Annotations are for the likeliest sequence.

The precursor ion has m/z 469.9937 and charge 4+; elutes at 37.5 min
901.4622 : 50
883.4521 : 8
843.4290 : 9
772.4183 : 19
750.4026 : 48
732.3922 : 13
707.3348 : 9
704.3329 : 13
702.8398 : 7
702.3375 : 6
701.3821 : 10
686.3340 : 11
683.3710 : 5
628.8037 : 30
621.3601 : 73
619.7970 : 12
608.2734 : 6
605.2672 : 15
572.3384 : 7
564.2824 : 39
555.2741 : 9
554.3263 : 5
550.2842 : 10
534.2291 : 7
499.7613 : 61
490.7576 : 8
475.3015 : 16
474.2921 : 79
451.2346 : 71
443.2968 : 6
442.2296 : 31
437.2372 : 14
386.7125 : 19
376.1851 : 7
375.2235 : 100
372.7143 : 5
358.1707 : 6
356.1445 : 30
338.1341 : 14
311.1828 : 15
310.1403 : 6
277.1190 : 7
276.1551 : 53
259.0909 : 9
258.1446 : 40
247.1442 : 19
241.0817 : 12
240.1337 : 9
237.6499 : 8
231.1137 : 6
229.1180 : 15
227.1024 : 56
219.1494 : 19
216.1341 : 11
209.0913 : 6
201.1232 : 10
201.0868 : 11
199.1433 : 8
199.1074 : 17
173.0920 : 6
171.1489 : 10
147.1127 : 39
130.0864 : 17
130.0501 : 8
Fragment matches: [(130.0864, "y1-NH3"), (147.1127, "y1"), (171.1489, "internal-VV-CO"), (173.0920, "internal-EA-CO"), (199.1074, "b2-NH3"), (199.1433, "internal-VV"), (201.0868, "internal-EA"), (201.1232, "internal-VE-CO"), (209.0913, "internal-EP-H2O"), (216.1341, "b2"), (219.1494, "internal-FV-CO"), (227.1024, "internal-EP"), (229.1180, "internal-VE"), (237.6499, "y4 2+"), (241.0817, "internal-EE-H2O"), (247.1442, "internal-FV"), (258.1446, "b7 3+"), (259.0909, "internal-EE"), (276.1551, "y2"), (277.1190, "internal-EF"), (311.1828, "y5 2+"), (338.1341, "internal-EPE-H2O"), (356.1445, "internal-EPE"), (375.2235, "y3"), (376.1851, "internal-EFV"), (386.7125, "b7 2+"), (442.2296, "b8-H2O 2+"), (443.2968, "b4"), (451.2346, "b8 2+"), (474.2921, "y4"), (490.7576, "b9-H2O 2+"), (499.7613, "b9 2+"), (554.3263, "b5-H2O"), (555.2741, "b10-H2O 2+"), (564.2824, "b10 2+"), (572.3384, "b5"), (619.7970, "b11-H2O 2+"), (621.3601, "y5"), (628.8037, "b11 2+"), (683.3710, "b6-H2O"), (701.3821, "b6"), (702.3375, "b12 2+"), (702.8398, "b12 2+ isotope"), (732.3922, "y6-H2O"), (750.4026, "y6"), (772.4183, "b7"), (883.4521, "b8-H2O"), (901.4622, "b8")]
Suggested sequence: SKKVEEAEPEEFVVEK
Probability: 99%
Next best: none close
Modified residues: none | Calculated monoisotopic mass: 1875.9466 Da | Error: -0.5 ppm | Intensity explained: 89% | Cleavages seen: 13 of 15 | Taxon: Homo sapiens | Order taken from the database: S1-K2, K3-V4
Probably co-isolated: RFDDAVVQSDMK [z=3] - b4 534.2291, b5 605.2672, y5 608.2734, b6 704.3329, y6 707.3348

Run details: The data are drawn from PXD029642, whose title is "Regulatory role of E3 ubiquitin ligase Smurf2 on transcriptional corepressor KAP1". The sample under study is from Homo sapiens. Experimental condition: strain: HEK293T; material: cells; genotype: FLAG-KAP1 overexpression. The protease here was trypsin. Mass spectrometer: Q Exactive. Fragmentation method: HCD.